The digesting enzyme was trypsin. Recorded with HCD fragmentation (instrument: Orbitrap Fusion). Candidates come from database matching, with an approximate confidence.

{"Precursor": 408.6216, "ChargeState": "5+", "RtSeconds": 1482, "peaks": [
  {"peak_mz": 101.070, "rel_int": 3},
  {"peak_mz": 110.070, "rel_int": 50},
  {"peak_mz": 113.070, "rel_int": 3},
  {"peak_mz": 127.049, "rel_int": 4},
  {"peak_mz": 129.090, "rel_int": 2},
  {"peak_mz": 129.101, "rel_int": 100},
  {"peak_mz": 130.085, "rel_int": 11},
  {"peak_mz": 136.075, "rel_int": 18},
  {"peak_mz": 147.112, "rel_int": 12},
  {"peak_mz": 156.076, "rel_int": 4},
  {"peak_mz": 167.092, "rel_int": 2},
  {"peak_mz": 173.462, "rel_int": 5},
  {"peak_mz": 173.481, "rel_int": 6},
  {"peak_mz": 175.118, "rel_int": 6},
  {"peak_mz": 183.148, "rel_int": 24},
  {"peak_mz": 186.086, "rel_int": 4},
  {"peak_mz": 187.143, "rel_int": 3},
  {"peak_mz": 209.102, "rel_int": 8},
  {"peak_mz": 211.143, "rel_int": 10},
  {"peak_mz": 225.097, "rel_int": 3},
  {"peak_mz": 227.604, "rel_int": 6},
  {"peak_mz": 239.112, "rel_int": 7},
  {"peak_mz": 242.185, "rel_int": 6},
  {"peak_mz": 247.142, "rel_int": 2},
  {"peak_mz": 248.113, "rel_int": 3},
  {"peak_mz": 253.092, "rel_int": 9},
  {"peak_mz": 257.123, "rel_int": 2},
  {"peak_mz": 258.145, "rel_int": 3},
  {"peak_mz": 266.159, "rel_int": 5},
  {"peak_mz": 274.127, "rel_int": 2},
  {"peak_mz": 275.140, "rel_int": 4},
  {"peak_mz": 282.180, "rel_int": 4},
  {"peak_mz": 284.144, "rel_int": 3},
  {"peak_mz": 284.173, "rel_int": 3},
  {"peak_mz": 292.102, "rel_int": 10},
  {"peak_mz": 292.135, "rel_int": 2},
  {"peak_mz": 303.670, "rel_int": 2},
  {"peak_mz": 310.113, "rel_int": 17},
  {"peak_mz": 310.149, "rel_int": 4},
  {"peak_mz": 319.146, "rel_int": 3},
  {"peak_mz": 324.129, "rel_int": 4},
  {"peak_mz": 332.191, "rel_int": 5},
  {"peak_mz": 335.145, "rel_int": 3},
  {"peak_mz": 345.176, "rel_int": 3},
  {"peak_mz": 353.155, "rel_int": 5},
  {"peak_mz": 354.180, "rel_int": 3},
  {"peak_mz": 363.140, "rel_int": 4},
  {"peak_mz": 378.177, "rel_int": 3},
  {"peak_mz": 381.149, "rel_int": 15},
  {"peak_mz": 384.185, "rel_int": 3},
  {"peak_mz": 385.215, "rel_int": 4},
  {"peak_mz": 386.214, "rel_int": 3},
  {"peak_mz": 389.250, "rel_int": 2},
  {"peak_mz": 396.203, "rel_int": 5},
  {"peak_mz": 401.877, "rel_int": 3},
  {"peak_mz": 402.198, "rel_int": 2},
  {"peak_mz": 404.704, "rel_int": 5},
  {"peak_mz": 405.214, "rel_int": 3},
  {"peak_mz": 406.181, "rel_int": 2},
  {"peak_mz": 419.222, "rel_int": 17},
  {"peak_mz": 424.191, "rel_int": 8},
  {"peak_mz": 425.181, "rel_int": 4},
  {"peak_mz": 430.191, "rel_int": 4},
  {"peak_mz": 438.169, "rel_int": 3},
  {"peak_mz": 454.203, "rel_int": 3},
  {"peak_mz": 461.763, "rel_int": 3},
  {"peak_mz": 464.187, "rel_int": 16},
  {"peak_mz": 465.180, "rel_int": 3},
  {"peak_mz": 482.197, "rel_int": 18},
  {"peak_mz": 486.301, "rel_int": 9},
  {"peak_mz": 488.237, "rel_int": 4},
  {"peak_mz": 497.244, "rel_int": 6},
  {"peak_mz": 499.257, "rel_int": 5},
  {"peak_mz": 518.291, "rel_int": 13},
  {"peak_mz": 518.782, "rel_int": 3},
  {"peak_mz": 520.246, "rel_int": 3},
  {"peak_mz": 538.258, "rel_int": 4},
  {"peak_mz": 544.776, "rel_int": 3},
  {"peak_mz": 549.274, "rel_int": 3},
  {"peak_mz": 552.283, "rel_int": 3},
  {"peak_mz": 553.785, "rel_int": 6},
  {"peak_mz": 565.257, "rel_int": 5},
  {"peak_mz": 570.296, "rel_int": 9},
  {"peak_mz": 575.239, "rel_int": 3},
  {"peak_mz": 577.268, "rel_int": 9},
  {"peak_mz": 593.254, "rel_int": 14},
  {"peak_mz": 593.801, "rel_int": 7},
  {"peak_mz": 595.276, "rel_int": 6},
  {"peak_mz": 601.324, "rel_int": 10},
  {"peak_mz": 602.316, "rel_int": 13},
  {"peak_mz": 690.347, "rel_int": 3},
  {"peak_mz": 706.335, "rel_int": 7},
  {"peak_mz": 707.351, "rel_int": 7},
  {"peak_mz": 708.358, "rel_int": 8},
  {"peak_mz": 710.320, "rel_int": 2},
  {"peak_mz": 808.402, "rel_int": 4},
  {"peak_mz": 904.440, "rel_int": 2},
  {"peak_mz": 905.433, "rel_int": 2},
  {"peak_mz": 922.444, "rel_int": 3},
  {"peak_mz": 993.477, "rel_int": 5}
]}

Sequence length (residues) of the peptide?
19 residues long.

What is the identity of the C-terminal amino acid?
The residue is lysine (K).

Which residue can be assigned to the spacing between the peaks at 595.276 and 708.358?
The interval measures 113.082 and matches leucine or isoleucine (L/I), residue mass 113.084.

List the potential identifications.
1. GDHATILKPLANTHANTHK (99%)

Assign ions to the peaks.
  129.101 y1-H2O
  110.070 imm. H
  482.197 b5
  310.113 b3
  464.187 b5-H2O
  381.149 b4
  602.316 y11++
  147.112 y1
  130.085 y1-NH3
  292.102 b3-H2O
  570.296 y5
  577.268 b6-H2O
  708.358 b7
  424.191 ANTH internal
  707.351 y6
  593.801 y11-NH3++
  595.276 b6
  497.244 y9++
  553.785 y10++
  499.257 y4
  993.477 y9
  404.704 y7++
  266.159 y2-H2O
  353.155 a4
  324.129 DHA internal
  282.180 PLA internal
  363.140 b4-H2O
  488.237 y9-H2O++
  385.215 y3
  310.149 HAT internal
  808.402 y7
  284.173 y2
  552.283 b16+++
  454.203 a5
  354.180 y6++
  922.444 y8
  544.776 y10-H2O++
  345.176 y6-H2O++
  401.877 y11+++
  405.214 p-NH3^5
  690.347 b7-H2O
  904.440 y8-H2O
  167.092 y4+++

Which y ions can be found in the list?
y1, y2, y3, y4, y5, y6, y7, y8, y9, y10 and y11.